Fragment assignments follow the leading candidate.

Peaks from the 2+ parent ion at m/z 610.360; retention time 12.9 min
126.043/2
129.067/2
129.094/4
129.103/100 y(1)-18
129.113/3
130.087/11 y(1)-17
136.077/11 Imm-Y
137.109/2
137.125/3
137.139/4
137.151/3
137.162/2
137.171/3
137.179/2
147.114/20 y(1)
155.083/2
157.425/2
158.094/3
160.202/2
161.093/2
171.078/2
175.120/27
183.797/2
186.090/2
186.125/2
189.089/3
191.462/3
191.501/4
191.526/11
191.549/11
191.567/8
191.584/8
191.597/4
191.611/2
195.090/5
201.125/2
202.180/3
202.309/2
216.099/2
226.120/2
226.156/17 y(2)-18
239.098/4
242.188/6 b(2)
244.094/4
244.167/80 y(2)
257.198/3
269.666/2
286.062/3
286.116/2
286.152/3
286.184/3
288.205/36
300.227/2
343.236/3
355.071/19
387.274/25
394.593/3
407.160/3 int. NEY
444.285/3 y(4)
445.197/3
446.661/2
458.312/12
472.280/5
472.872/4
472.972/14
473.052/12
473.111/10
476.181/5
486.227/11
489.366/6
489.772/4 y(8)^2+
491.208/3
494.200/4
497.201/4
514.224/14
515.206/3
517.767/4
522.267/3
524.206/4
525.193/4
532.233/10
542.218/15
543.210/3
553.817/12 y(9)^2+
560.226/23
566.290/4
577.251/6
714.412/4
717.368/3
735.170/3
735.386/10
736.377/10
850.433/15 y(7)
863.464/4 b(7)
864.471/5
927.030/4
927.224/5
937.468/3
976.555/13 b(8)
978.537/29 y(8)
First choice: IKKNEYSIPK (firm)
Modified residues: none | Formula: C56H94N14O16 | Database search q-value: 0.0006 | From protein: Serine/threonine-protein kinase PLK1 (PLK1, P53350) | Residues: 263-272 | Taxon: Homo sapiens | Precursor neutral mass: 1218.705 Da | Order not shown by the fragments: N4-Y6

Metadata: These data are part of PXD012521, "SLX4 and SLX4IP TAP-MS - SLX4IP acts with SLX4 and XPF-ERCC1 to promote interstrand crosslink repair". Sampled organism(s): Homo sapiens. Sample details: strain: HEK293T; material: cells; treatment: untreated; extract: tandem affinity purification (streptavidin and S-protein beads). Cleaved with trypsin. Instrument: Q Exactive; fragmentation: HCD.